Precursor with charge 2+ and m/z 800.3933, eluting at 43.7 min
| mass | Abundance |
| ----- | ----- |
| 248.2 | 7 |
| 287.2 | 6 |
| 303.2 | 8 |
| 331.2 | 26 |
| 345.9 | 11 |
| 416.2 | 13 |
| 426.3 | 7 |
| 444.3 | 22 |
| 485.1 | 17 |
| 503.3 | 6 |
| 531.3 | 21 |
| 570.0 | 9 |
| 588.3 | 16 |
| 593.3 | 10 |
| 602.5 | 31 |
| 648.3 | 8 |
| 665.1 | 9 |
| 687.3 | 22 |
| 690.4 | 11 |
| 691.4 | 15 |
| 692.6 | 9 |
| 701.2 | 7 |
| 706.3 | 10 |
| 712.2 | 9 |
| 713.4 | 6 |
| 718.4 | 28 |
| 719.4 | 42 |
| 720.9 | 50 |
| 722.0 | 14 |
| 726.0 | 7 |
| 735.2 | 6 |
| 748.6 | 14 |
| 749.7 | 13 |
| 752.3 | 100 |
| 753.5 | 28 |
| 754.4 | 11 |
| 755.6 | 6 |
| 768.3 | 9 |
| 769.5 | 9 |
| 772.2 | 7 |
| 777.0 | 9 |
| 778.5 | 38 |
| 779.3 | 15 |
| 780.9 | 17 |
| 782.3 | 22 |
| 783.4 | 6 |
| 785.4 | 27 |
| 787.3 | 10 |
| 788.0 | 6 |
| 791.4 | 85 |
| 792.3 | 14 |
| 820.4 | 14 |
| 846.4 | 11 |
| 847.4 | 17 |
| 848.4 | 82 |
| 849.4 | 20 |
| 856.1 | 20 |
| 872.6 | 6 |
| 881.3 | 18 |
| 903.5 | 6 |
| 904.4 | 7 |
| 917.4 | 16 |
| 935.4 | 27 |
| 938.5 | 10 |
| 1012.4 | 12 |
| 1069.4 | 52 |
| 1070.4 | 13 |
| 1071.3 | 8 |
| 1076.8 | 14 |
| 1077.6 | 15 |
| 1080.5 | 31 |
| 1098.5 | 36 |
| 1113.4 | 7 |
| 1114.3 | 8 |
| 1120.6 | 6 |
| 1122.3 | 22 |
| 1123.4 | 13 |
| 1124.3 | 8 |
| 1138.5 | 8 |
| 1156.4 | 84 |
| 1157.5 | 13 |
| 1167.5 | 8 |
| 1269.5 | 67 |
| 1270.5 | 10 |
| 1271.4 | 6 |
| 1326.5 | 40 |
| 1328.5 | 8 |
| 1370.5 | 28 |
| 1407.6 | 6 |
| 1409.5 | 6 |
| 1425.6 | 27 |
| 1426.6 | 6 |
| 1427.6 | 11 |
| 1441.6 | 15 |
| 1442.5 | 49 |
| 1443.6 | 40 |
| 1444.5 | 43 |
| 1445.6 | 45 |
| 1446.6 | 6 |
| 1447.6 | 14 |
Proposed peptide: (tmt)-TLSGMESYC(nem)VR (confidence 99%)
Intensity explained: 50%; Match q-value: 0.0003; Taxon: Mus musculus
Peak assignments:
752.3	y5
881.3	y6
1012.4	y7
1069.4	y8
1156.4	y9
1269.5	y10
331.2	b1
444.3	b2
531.3	b3
588.3	b4
719.4	b5
848.4	b6
935.4	b7
1098.5	b8
1326.5	b9
1425.6	b10
648.3	y4-NH3
735.2	y5-NH3
426.3	b2-H2O
701.2	b5-H2O
917.4	b7-H2O
1080.5	b8-H2O
1407.6	b10-H2O
303.2	a1
416.2	a2
503.3	a3
691.4	a5
820.4	a6
791.4	precursor-H2O++
753.5	y5 13C
849.4	b6 13C
1070.4	y8 13C
1157.5	y9 13C
1270.5	y10 13C
1426.6	b10 13C

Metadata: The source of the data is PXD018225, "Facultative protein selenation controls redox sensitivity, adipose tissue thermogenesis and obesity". This sample is of Mus musculus origin. Peptides were generated by digestion with trypsin. Spectra from LTQ Orbitrap Velos, fragmentation method CID. Fragment masses are of low resolution, good to about 0.5 m/z.